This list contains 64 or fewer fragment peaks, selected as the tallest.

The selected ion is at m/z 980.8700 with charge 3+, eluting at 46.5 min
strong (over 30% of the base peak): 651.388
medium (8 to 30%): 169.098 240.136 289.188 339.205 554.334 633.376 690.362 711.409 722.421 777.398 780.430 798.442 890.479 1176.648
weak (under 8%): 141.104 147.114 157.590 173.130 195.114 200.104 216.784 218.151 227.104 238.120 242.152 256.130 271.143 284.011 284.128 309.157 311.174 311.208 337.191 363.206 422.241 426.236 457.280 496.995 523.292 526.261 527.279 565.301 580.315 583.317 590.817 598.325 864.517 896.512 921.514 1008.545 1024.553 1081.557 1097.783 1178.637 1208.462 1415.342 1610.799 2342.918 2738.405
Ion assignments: [(147.114, "y1 +K"), (218.151, "y2 +A"), (289.188, "y3 +A"), (457.280, "y5 +PA"), (554.334, "y6 +P"), (651.388, "y7 +P"), (722.421, "y8 +A"), (921.514, "y10 +AQ"), (1008.545, "y11 +S"), (1176.648, "y13 +PA"), (169.098, "b2 +PA"), (240.136, "b3 +A"), (339.205, "b4 +V"), (527.279, "b6 +TS"), (598.325, "b7 +A"), (711.409, "b8 +L"), (798.442, "b9 +S"), (1081.557, "b12 +PEG"), (422.241, "b5-H2O"), (580.315, "b7-H2O"), (780.430, "b9-H2O"), (141.104, "a2"), (311.208, "a4"), (195.114, "internal-PP"), (200.104, "internal-AQ"), (227.104, "internal-PE"), (238.120, "internal-PAS-H2O"), (242.152, "internal-AAV"), (256.130, "internal-PAS"), (271.143, "internal-AQA"), (284.128, "internal-PEG"), (311.174, "internal-AAPA"), (337.191, "internal-PPAA"), (363.206, "internal-APPP"), (526.261, "internal-PASAQA")]
Best candidate: PAAVTSALSPEGVLSIQ[Deamidated]AAPASAQAPPPAAAK
Chance of being right: 85%
Alternatives: PAAVTSALSPEGVLSIQAAPASAQAPPPAAAK at M+1 (prob. 10%)
The extra dalton could be deamidation or an isotope peak.
Formula: C130H214N34O43
Monoisotopic mass: 2939.5604 Da
Mass error: +9.4 ppm
Bonds covered: 18 of 31
Order not fixed by the main ion series: P1-A2, T5-S6, P10-G12, V13-A19, P20-A21, A23-Q24, P28-A29

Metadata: Sample: Homo sapiens. Fragmented by HCD.